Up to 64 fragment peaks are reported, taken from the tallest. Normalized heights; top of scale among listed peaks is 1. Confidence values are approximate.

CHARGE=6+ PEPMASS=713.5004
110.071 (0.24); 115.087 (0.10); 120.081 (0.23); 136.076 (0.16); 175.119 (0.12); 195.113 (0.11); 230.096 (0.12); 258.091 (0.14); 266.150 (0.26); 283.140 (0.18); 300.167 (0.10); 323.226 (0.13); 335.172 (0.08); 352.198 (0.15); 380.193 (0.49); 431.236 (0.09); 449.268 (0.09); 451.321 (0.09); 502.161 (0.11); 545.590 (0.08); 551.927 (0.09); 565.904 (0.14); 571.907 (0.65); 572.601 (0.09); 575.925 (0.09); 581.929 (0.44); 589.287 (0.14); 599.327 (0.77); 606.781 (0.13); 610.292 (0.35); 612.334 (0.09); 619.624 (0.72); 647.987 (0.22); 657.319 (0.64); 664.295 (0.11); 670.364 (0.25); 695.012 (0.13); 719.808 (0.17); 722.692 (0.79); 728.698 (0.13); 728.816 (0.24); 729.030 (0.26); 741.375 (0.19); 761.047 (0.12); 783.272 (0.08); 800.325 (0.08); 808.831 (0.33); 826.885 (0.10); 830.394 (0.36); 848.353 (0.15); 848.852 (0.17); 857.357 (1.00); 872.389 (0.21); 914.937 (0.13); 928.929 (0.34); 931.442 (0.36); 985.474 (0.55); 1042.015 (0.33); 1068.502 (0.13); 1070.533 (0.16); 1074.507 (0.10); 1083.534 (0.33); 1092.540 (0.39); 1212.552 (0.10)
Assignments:
110.071 → imm H
120.081 → imm F
136.076 → imm Y
175.119 → y1
195.113 → PP internal
230.096 → PC(+57.02)-CO internal
258.091 → PC(+57.02) internal
266.150 → PPA internal
283.140 → PAN internal
300.167 → y6++
380.193 → PPAN internal
431.236 → y4
449.268 → b2
502.161 → PC(+57.02)ED internal
571.907 → y16+++
581.929 → b12+++
599.327 → y6
606.781 → y12++
612.334 → b3
619.624 → b13+++
657.319 → b14+++
664.295 → y13++
670.364 → y7
695.012 → b15+++
719.808 → y14-H2O++
728.698 → b16+++
728.816 → y14++
729.030 → b16+++ isotope
741.375 → b4
761.047 → b17+++
800.325 → y15-NH3++
808.831 → y15++
830.394 → y8
848.353 → y16-H2O++
848.852 → y16-NH3++
857.357 → y16++
872.389 → b12++
928.929 → b13++
931.442 → y9
985.474 → b14++
1042.015 → b15++
1068.502 → y10
1074.507 → b7
1083.534 → b16-H2O++
1092.540 → b16++
1212.552 → y12
Peptide call: (+304.21)-SGYEFADDRHTC(+57.02)ILITPPANPC(+57.02)EDGSHTC(+57.02)APAGQAR
Estimated probability: 0.99
Runners-up: none
Calculated monoisotopic mass: 4274.9493 Da
Backbone bonds with an ion: 22 of 35
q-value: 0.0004
From protein: Nidogen-2 (NID2, Q14112)
Precursor neutral mass: 4274.959 Da
Residues the ladder does not order: S1-G2, F5-D7, D8-C12, P18-N20, G25-S26, P31-A32, G33-A35

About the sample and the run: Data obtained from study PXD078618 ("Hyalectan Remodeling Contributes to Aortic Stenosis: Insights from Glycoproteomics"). Material from Homo sapiens was analysed. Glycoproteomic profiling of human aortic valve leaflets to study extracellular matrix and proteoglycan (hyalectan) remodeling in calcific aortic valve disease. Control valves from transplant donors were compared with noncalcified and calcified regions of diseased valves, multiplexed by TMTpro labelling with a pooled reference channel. Experimental condition: material: aortic valve leaflet; extract: guanidine HCl extract, glycopeptide enriched (HILIC-Z); multiplexed groups: control valve, noncalcified and calcified regions of diseased valve, pooled reference. The digesting enzyme was trypsin. How were the spectra acquired? On Orbitrap Ascend, using HCD.